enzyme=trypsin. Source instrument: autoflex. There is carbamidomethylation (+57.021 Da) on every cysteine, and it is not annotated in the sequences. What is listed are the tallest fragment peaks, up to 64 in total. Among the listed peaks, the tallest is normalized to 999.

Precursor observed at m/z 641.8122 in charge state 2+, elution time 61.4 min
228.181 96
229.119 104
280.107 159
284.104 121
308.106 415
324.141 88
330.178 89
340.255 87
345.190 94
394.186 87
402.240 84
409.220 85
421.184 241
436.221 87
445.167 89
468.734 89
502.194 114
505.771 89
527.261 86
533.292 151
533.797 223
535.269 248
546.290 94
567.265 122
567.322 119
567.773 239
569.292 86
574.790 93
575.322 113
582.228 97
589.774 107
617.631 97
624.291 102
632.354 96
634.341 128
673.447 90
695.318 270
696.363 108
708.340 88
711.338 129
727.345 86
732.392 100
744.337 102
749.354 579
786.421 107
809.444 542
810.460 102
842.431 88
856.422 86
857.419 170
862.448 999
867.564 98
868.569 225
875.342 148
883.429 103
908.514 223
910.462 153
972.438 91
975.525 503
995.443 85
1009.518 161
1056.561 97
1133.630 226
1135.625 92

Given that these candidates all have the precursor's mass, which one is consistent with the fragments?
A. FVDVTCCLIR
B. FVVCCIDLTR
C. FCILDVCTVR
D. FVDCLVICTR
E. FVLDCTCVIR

C: FCILDVCTVR.

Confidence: 0.99
What each peak is: y4 (535.269) | y5 (634.341) | y6 (749.354) | y7 (862.448) | y8 (975.525) | b2 (308.106) | b3 (421.184) | a2 (280.107)